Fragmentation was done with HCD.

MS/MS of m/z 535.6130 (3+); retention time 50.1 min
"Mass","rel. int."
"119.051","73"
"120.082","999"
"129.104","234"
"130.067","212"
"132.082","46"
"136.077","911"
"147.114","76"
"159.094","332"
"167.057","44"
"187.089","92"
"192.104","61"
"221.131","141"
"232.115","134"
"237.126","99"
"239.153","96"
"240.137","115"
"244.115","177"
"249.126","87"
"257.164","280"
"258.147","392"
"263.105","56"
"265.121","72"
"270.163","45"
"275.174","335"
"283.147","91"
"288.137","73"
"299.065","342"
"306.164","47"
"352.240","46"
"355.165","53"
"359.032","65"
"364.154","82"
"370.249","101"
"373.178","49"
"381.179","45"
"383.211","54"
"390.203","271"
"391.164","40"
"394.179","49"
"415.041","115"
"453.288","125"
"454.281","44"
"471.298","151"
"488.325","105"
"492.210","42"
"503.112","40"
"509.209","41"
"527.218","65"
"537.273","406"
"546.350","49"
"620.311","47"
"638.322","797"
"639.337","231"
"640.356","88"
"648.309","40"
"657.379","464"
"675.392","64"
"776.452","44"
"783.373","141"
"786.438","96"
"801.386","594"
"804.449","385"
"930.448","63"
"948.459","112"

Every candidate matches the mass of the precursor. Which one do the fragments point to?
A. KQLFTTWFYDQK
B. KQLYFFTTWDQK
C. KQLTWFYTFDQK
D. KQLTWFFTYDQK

C = KQLTWFYTFDQK.

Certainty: 0.99
Identified fragments:
Imm-F 120.082
y1-H2O 129.104
Imm-Y 136.077
y1 147.114
Imm-W 159.094
internal-TF-CO 221.131
internal-YT-CO 237.126
b2-H2O 239.153
b2-NH3 240.137
internal-TF 249.126
b2 257.164
y2-NH3 258.147
internal-FD 263.105
internal-YT 265.121
y2 275.174
internal-TW 288.137
b3-H2O 352.240
internal-TFD 364.154
b3 370.249
y3-NH3 373.178
y3 390.203
internal-FDQ 391.164
b4-H2O 453.288
b4 471.298
internal-YTFD 527.218
y4 537.273
y5-H2O 620.311
y5 638.322
b5-NH3 640.356
b5 657.379
a6 776.452
y6-H2O 783.373
b6-H2O 786.438
y6 801.386
b6 804.449
y7-H2O 930.448
y7 948.459